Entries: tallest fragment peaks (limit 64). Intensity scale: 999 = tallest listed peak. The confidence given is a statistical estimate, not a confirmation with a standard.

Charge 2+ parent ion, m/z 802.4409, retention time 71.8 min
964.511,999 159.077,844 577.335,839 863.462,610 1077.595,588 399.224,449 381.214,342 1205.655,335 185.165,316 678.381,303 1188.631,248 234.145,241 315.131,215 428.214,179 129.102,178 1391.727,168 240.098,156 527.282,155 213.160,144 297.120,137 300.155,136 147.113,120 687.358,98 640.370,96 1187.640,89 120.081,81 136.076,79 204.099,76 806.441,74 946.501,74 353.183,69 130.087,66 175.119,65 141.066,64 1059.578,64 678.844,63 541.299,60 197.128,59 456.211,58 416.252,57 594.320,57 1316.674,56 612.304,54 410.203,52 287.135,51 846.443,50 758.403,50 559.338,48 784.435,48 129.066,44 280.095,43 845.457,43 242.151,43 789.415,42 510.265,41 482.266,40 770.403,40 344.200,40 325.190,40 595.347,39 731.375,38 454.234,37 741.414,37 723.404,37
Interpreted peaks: 964.51 y(9); 159.08 int(TG); 577.34 y(5); 863.46 y(8); 1077.60 y(10); 399.22 b(3); 381.21 y(3); 1205.66 y(11); 185.17 a(2); 678.38 y(6); 1188.63 y(11)-NH3; 234.15 y(2); 315.13 int(E(cam)Q); 428.21 int(LE(cam)Q); 129.10 y(1)-H2O; 1391.73 y(12); 527.28 b(4); 213.16 b(2); 297.12 int(E(cam)Q-H2O); 300.16 int(LE(cam)); 147.11 y(1); 687.36 y(12)-H2O++; 640.37 b(5); 1187.64 y(11)-H2O; 120.08 immonium F; 806.44 y(7); 946.50 y(9)-H2O; 130.09 y(1)-NH3; 141.07 int(TG-H2O); 1059.58 y(10)-H2O; 541.30 int(LE(cam)QL); 197.13 int(PV); 594.32 y(11)-H2O++; 410.20 int(LE(cam)Q-H2O); 287.14 int(TGQ); 846.44 y(8)-NH3; 845.46 y(8)-H2O; 242.15 int(QL); 789.42 y(7)-NH3; 344.20 int(PVF); 741.41 b(6); 723.40 b(6)-H2O
What it could be:
1. VLE(cam)QLTGQTPVFSK (high, 90%)
Backbone bonds with an ion: 11 of 13; Protein match: Large ribosomal subunit protein uL5 (RPL11, P62913); Organism: Homo sapiens

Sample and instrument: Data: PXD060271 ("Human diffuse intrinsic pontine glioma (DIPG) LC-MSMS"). Material from Homo sapiens was analysed. Proteins were cut into peptides with trypsin. Instrument: Q Exactive HF (fragmentation by HCD).